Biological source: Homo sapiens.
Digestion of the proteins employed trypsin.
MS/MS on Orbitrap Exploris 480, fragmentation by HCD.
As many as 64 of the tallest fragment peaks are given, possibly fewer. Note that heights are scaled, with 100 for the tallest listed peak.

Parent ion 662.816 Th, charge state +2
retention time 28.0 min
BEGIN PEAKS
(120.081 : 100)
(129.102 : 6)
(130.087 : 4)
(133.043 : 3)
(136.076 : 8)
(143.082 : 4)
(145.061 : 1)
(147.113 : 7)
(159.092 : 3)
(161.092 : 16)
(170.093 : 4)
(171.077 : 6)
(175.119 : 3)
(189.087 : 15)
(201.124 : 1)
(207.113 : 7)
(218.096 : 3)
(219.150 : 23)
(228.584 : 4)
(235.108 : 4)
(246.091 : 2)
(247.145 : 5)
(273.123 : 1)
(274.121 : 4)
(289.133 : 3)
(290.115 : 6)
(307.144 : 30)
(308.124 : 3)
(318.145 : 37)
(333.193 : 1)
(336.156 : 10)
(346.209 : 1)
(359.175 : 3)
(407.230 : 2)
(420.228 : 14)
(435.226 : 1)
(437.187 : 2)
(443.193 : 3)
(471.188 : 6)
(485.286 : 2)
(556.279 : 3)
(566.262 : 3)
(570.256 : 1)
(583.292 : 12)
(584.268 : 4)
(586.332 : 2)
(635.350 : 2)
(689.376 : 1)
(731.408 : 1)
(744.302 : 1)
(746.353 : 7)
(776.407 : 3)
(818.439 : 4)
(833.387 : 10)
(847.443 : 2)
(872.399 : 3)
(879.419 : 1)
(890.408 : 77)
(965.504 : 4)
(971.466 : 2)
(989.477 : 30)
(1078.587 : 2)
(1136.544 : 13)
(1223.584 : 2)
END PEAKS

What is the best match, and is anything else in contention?
TSFVGSYYLC(cam)K (almost certain)

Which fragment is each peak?
imm(F) (120.081), y1-H2O (129.102), y1-NH3 (130.087), imm(C(cam)) (133.043), imm(Y) (136.076), internal-GS (145.061), y1 (147.113), a2 (161.092), b2-H2O (171.077), b2 (189.087), internal-SF-CO (207.113), internal-FV-CO (219.150), internal-SF (235.108), internal-FV (247.145), internal-LC(cam) (274.121), y2-H2O (289.133), y2-NH3 (290.115), y2 (307.144), internal-GSY (308.124), b3-H2O (318.145), b3 (336.156), a4 (407.230), y3 (420.228), b4 (435.226), internal-YLC(cam) (437.187), internal-GSYY (471.188), y4-NH3 (566.262), y4 (583.292), y5 (746.353), y6 (833.387), y7-H2O (872.399), y7 (890.408), y8-H2O (971.466), y8 (989.477), y9 (1136.544), y10 (1223.584)
Probable co-eluting peptide: NMLFSGTNIAAGK (2+), giving b2 (246.091), y4 (346.209), b3 (359.175), y8 (731.408), y9 (818.439), y10 (965.504), y11 (1078.587)